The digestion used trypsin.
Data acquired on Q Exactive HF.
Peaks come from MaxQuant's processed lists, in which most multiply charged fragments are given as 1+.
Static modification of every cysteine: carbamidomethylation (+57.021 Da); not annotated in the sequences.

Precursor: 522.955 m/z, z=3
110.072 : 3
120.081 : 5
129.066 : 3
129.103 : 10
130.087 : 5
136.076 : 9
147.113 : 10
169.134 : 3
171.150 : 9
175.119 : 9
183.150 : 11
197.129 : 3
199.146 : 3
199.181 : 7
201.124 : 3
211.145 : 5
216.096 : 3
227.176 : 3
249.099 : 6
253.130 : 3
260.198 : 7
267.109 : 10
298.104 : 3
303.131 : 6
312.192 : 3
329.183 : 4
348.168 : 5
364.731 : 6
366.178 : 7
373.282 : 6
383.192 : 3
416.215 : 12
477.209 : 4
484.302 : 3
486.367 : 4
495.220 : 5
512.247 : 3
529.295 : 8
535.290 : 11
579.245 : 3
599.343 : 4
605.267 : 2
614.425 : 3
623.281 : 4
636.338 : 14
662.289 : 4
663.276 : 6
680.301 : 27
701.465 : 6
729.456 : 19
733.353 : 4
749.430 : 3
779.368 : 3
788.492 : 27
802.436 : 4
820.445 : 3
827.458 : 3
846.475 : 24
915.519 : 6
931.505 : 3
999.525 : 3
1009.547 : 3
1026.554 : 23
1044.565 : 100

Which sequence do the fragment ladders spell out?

The precursor at m/z 522.955 with charge 3+ has a neutral mass of 1565.843 Da.

The y-ion series, read from the C-terminus, with a start of 19.018 (water plus a proton):
y1 147.113: +128.095 = K
y2 260.198: +113.085 = L/I
y3 373.282: +113.084 = L/I
y4 486.367: +113.085 = L/I
y5 614.425: +128.058 = Q
y7 788.492: +174.067 = perhaps S + S
Remainder from the last y ion to MH+: 778.36 = residues left unassigned

Take a proton (1.007) as the start and read the b series from the N-terminus:
b2 267.109: +266.102 = a gap, perhaps E + H
b3 366.178: +99.069 = V
b4 495.220: +129.042 = E
b5 623.281: +128.061 = Q
b6 680.301: +57.020 = G
b7 779.368: +99.067 = V

These singly charged ions give only part of the sequence: [gap 266.102]VEQGV[gap 174.067]QLLLK. Read L as L or I.

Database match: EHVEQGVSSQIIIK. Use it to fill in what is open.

EH weighs 266.102, for the gap of 266.102.
SS weighs 174.064, for the gap of 174.067.
Its calculated mass is 1565.841 Da, and the precursor gives 1565.843.

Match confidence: secure
Annotated peaks: 147.113 [y1 +K] | 260.198 [y2 +I] | 373.282 [y3 +I] | 486.367 [y4 +I] | 614.425 [y5 +Q] | 788.492 [y7 +SS] | 267.109 [b2 +EH] | 366.178 [b3 +V] | 495.220 [b4 +E] | 623.281 [b5 +Q] | 680.301 [b6 +G] | 779.368 [b7 +V] | 129.103 [y1-H2O] | 130.087 [y1-NH3] | 249.099 [b2-H2O] | 348.168 [b3-H2O] | 477.209 [b4-H2O] | 605.267 [b5-H2O] | 662.289 [b6-H2O] | 663.276 [b6-NH3] | 303.131 [SSQ internal] | 329.183 [SQI internal] | 416.215 [SSQI internal] | 110.072 [imm H]